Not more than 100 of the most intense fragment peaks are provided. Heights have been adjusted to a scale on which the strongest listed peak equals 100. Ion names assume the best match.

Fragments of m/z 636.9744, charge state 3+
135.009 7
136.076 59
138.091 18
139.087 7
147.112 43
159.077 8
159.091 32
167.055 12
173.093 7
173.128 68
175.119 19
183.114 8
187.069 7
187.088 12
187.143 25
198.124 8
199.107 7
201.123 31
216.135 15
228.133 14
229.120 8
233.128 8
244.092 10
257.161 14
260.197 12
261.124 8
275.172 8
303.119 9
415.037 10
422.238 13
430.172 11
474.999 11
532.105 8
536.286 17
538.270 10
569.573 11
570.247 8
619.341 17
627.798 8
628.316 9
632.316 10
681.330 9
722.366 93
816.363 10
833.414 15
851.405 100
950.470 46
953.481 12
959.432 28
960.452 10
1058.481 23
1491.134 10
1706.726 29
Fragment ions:
- 138.091: y2²⁺
- 147.112: y1
- 159.091: imm W
- 198.124: b2-H2O
- 199.107: b2-NH3
- 201.123: int(EV-CO)
- 216.135: b2
- 229.120: int(EV)
- 244.092: int(QD)
- 257.161: y2-H2O
- 275.172: y2
- 422.238: y3
- 430.172: int(EWN)
- 536.286: y4
- 722.366: y5
- 851.405: y6
- 950.470: y7
- 959.432: b9
Matches:
1) SKNGLQDSEVEWNFQK: very high, 99%
Molecular formula: C83H125N23O29 | Precursor mass error: +0.0 ppm | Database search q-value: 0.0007 | Order not fixed by the main ion series: S1-K2, N3-E9

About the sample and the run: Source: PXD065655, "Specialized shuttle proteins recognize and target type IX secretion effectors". Taxon: Flavobacterium johnsoniae. The sample: strain: CJ1827 (streptomycin-resistant derivative of ATCC 17061); material: cell lysate; medium: Casitone Yeast Extract (CYE); extract: anti-GFP co-immunoprecipitation after DSSO cross-linking. The proteins underwent trypsin digestion. Note that the instrument was Q Exactive Plus. Multiply charged fragments may be listed at their singly charged m/z, since the data were charge-deconvoluted.